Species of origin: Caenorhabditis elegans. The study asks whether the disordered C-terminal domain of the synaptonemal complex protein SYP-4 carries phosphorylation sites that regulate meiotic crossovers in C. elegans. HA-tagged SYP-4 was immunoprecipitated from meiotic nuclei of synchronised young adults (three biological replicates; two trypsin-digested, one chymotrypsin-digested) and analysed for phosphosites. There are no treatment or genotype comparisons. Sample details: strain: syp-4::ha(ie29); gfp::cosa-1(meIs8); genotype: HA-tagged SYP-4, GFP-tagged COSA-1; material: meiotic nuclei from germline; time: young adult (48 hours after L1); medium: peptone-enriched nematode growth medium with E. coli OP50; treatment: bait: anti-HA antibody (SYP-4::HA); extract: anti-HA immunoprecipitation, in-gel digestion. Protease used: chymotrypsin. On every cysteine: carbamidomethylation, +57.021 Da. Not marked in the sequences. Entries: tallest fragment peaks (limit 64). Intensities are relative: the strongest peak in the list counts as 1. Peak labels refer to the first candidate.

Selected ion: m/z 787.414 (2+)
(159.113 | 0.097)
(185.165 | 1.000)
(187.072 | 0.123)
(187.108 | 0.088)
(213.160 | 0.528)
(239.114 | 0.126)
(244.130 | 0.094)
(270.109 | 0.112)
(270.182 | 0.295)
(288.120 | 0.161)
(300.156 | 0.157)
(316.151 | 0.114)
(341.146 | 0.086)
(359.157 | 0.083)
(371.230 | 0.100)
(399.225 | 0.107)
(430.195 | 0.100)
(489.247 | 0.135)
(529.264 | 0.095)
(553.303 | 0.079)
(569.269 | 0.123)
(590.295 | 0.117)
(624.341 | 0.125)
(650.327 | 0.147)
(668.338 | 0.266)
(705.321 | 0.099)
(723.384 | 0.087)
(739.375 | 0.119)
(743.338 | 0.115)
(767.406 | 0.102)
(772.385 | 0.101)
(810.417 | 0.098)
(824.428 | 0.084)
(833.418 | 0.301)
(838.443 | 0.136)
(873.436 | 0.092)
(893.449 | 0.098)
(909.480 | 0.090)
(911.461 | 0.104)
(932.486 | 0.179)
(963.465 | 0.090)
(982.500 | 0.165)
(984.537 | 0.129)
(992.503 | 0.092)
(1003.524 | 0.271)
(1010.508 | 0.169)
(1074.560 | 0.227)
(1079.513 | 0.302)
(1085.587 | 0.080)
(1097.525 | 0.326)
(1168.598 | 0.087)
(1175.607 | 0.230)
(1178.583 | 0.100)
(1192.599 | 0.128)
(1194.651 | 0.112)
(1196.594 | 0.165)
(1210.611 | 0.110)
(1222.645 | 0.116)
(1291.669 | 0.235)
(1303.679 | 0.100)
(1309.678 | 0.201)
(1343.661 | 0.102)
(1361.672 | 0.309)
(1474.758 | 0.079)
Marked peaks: 159.113 = SV-CO internal | 185.165 = a2 | 187.072 = GE internal | 187.108 = SV internal | 213.160 = b2 | 239.114 = TH internal | 244.130 = KD internal | 270.109 = GET-H2O internal | 270.182 = b3 | 288.120 = GET internal | 300.156 = LGE internal | 359.157 = GETA internal | 371.230 = a4 | 399.225 = b4 | 489.247 = y4 | 553.303 = b6-H2O | 590.295 = y5 | 624.341 = b7-H2O | 705.321 = y6 | 833.418 = y7 | 932.486 = y8 | 984.537 = b10 | 1003.524 = y9 | 1074.560 = y10 | 1085.587 = b11 | 1175.607 = y11 | 1194.651 = a12 | 1222.645 = b12 | 1291.669 = b13-H2O | 1309.678 = b13 | 1343.661 = y13-H2O | 1361.672 = y13 | 1474.758 = y14
Best candidate: VLGETAAVKDTHSVF
Conf.: 99%
Modifications: none
Formula: C70H112N18O23
Calculated mass: 1572.8148 Da
Explained intensity: 61%
Cleavages seen: 13 of 14
Protein: Dolichyl-diphosphooligosaccharide--protein glycosyltransferase 48 kDa subunit (ostb-1, P45971)
Position in protein: 25-39
Observed mass: 1572.813 Da
Order not fixed by the main ion series: V14-F15